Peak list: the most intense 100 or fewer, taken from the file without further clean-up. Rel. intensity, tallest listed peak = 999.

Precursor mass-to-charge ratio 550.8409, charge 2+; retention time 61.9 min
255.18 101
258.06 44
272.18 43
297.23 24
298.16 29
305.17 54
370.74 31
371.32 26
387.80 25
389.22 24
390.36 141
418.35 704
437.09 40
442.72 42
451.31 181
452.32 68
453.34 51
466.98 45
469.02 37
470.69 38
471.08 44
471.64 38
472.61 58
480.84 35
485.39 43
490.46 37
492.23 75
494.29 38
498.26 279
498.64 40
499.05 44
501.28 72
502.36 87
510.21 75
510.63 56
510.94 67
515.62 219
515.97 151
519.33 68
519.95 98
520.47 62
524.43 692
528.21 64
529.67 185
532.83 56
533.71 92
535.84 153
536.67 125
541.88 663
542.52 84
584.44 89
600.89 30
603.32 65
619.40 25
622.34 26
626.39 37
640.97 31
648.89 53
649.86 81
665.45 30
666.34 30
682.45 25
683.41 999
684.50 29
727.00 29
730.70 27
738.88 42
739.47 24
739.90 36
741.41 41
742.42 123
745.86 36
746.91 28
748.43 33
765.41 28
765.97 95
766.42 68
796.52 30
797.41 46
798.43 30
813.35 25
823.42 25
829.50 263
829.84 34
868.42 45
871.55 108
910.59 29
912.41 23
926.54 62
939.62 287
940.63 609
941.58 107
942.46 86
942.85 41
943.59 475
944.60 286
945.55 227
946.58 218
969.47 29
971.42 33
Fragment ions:
272.18: y2
683.41: y7
418.35: b1
515.62: b2
742.42: b5
829.50: b6
926.54: b7
255.18: y2-NH3
665.45: y7-H2O
390.36: a1
541.88: prec-H2O²⁺
684.50: y7 iso1
Potential peptides:
- (+304.21)-LPGGLSPR (confident, 99%)
Mods: a TMTpro tag on the N-terminus | Elemental formula: C43[13C]7H86N12[15N]2O13 | Bonds covered: 5 of 7 | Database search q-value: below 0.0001 | From protein: Biotin carboxylase (KY5_0510, A0A291Q1Z6) | Position in protein: 273-280

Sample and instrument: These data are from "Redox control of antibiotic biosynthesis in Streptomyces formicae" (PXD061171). The sample was prepared from Streptomyces formicae. Recorded for this sample: material: whole-cell biomass; medium: SFM agar; time: 5 days growth. Protease used: trypsin. Peptides were fragmented with CID and the spectra were recorded on Orbitrap Eclipse. MS2 resolution: low (0.5 m/z tolerance).